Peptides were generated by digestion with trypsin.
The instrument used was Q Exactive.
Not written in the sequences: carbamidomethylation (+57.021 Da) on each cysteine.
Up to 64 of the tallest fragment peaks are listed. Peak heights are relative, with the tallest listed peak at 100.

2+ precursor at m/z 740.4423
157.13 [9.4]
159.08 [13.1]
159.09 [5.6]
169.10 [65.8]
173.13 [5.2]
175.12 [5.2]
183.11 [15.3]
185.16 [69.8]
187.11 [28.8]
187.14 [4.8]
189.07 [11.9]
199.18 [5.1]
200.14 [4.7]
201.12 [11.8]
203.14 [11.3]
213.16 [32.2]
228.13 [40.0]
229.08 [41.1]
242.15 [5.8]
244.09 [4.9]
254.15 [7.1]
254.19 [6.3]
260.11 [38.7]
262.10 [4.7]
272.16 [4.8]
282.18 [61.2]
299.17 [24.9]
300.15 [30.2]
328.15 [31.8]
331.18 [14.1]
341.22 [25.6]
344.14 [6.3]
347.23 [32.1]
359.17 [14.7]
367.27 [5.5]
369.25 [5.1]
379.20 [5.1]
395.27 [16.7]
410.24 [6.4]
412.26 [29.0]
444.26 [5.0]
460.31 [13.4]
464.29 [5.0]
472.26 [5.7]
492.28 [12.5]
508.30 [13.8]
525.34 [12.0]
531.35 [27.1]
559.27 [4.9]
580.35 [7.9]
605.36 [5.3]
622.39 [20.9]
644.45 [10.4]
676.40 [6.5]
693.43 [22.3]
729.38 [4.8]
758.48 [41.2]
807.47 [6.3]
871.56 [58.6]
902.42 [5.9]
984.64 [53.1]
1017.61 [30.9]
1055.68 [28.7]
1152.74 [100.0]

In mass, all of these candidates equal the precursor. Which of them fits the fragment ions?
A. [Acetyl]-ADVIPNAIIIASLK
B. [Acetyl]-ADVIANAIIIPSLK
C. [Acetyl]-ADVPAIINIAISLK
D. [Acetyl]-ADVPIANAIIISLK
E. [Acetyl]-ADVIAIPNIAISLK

Select C ([Acetyl]-ADVPAIINIAISLK). Number of matched b and y ions: 5 for A, 4 for B, 10 for C, 7 for D and 7 for E.

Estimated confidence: 99%
Peak assignments:
ion	m/z
y3	347.23
y4	460.31
y5	531.35
y7	758.48
y8	871.56
y9	984.64
y10	1055.68
y11	1152.74
b2	229.08
b3	328.15
a3	300.15
int AIS-H2O	254.15
int AIS	272.16
int PAI	282.18
int NIA	299.17
int IIN	341.22
int PAII	395.27
int AIIN	412.26
int PAIINI	622.39